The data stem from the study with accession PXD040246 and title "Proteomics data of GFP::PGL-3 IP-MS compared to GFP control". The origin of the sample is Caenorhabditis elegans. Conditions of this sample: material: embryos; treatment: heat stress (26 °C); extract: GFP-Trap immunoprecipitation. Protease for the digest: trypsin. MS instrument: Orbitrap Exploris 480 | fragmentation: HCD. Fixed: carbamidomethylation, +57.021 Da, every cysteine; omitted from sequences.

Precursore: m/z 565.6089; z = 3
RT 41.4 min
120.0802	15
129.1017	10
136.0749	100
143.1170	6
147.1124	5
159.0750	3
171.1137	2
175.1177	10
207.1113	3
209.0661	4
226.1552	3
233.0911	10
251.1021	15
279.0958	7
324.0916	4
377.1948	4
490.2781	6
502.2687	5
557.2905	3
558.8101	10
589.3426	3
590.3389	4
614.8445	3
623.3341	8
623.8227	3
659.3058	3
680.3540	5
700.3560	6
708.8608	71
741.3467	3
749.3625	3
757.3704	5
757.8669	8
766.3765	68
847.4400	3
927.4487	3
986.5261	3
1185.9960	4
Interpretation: YDGNEIREEVLAMR [0.99]
Theoretical neutral mass: 1693.8094 Da
Precursor mass error: -2.7 ppm
Bonds covered: 10 of 13
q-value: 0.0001
Protein match: NAD-dependent protein deacetylase sir-2.1 (sir-2.1, Q21921)
Organism: Caenorhabditis elegans
Order taken from the database: R7-E9, A12-M13
Assigned peaks:
imm(Y) 136.0749
y1 175.1177
a2 251.1021
b2 279.0958
y3 377.1948
y4 490.2781
y8^2 502.2687
y9^2 558.8101
y5 589.3426
y10^2 623.3341
y11^2 680.3540
y12-NH3^2 700.3560
y12^2 708.8608
y13-H2O^2 757.3704
y13-NH3^2 757.8669
y13^2 766.3765